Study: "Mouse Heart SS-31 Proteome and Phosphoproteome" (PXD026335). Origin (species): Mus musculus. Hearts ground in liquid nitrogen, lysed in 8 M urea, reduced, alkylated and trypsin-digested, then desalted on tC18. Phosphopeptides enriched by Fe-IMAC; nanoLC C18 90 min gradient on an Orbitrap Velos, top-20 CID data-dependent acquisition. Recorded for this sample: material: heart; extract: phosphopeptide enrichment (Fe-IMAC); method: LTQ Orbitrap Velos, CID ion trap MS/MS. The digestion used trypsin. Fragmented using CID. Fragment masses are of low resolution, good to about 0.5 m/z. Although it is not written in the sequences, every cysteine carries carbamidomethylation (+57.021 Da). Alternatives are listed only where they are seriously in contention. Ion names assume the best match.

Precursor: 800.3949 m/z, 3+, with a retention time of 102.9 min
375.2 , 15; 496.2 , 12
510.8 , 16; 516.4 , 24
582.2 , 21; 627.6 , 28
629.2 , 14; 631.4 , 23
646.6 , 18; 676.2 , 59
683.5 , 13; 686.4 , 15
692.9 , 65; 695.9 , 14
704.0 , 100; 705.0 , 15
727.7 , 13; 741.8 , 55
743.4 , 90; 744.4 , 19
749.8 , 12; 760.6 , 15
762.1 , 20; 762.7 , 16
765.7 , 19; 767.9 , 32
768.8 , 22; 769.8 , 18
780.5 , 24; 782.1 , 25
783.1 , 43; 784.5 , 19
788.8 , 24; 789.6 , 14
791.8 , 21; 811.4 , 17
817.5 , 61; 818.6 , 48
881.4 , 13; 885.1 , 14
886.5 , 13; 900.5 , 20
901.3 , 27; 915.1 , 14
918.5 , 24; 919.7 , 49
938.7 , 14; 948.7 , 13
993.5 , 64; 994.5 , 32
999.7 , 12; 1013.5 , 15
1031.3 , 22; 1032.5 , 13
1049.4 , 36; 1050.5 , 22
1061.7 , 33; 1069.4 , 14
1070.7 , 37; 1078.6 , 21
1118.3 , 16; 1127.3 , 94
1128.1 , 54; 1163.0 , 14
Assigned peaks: y3 = 375.2 | y10^2 = 582.2 | y5 = 631.4 | b11^2 = 676.2 | y12^2 = 704.0 | b12^2 = 741.8 | y6-17 or b13-98^2 = 743.4 | y13^2 or y6 = 760.6 | p-98^3 = 767.9 | b13-18^2 = 783.1 | b14-18^2 = 811.4 | y7 = 817.5 | b15^2 = 885.1 | y8 = 918.5 | b8 = 993.5 | b8 isotope = 994.5 | y9 = 1049.4 | y9 isotope = 1050.5 | b18-18^2 = 1061.7 | b18^2 = 1070.7 | b19-18^2 = 1118.3 | b19^2 = 1127.3
Interpretation: RLSLS[Phospho]QDLPFLMTGEQQDLK
Match confidence: 50%
Lower-ranked matches: RLS[Phospho]LSQDLPFLMTGEQQDLK (50%)
Observed mass: 2398.163 Da